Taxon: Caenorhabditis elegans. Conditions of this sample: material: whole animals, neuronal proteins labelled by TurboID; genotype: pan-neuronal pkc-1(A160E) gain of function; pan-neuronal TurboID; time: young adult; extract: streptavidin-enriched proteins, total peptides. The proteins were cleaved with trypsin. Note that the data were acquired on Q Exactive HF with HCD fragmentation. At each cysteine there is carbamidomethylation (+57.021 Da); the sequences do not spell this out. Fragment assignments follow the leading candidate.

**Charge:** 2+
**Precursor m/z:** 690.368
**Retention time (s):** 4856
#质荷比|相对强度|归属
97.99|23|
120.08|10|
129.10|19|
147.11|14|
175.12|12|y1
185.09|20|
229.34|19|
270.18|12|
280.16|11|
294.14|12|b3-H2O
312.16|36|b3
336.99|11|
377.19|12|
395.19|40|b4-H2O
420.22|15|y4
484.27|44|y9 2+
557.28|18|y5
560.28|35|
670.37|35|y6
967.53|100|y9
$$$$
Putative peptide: (pyro)-QVTTPTVLHTGSR
ID confidence: 99%
Modified residues: cyclisation to pyroglutamate on the N-terminus
Matched intensity: 63%
Cleavages seen: 6 of 12
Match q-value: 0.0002
Measured neutral mass: 1378.721 Da
Residues whose order the peaks leave open: Q1-T3, P5-V7, T10-S12